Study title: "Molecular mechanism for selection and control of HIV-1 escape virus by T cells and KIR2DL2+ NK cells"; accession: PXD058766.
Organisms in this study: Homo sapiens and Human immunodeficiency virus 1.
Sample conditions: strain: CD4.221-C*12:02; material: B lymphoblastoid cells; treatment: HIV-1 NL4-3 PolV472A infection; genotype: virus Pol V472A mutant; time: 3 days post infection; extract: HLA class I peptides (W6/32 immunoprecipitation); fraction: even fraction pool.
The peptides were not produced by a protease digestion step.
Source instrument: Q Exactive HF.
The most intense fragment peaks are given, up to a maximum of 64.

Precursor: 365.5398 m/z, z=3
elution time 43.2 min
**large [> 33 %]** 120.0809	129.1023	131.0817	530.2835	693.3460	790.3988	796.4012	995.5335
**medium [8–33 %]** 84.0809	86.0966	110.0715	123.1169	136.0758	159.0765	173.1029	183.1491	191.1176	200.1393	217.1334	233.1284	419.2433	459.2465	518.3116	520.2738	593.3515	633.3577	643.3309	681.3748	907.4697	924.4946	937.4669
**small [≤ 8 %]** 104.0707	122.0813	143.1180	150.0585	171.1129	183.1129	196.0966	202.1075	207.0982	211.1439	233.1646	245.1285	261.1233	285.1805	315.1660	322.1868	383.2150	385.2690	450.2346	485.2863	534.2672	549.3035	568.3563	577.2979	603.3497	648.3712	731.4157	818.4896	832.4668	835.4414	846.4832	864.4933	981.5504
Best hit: VAKDYVRLM, probability 99%
Modifications: none | Monoisotopic mass: 1093.5954 Da | Mass error: +2.0 ppm | Intensity explained: 34% | Bond coverage: 8 of 8 | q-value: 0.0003 | Source protein: GTP-binding protein 4 (GTPBP4, Q9BZE4) | Residues: 109-117 | Species: Homo sapiens | Precursor neutral mass: 1093.598 Da
Ions assigned:
796.4012 y6
995.5335 y8
681.3748 y5
419.2433 y3
924.4946 y7
86.0966 immonium L/I
84.0809 immonium K-NH3
518.3116 y4
136.0758 immonium Y
907.4697 y7-NH3
549.3035 a5
315.1660 AKD internal
832.4668 b7
171.1129 b2
143.1180 a2
577.2979 b5
150.0585 y1
534.2672 DYVR internal
Looks chimeric with: SAFPYAHRF (3+), giving b2 159.0765, y2 322.1868, y3 459.2465, y4 530.2835, y5 693.3460, y6 790.3988, y7 937.4669